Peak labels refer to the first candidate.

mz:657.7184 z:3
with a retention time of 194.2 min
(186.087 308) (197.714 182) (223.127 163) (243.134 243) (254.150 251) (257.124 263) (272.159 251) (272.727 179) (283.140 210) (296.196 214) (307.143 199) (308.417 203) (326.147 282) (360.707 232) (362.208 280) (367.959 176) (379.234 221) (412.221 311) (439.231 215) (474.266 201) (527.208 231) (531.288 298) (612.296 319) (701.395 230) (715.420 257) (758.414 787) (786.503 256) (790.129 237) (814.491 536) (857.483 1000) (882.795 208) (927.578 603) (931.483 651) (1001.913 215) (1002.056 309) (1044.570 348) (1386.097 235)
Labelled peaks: 474.27 y4, 931.48 y8, 1044.57 y9, 715.42 b7, 814.49 b8, 927.58 b9, 786.50 a8, 186.09 GAG internal
Peptide call: RLLGAGFVLIENLTALDR
P(correct): 0.90
Bonds covered: 5 of 17
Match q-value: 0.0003
Protein: Cyclase family protein (CT2269, Q8KA98)
Residues: 165-182
Organism: Chlorobaculum tepidum
Stretches of unproven order: R1-F7, E11-T14, A15-R18

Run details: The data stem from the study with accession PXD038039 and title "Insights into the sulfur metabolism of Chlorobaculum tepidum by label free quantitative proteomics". Sample origin: Chlorobaculum tepidum TLS. Sample details: material: whole cell lysate; time: 20 hours post incubation. Digestion enzyme: trypsin. Fragmentation: HCD.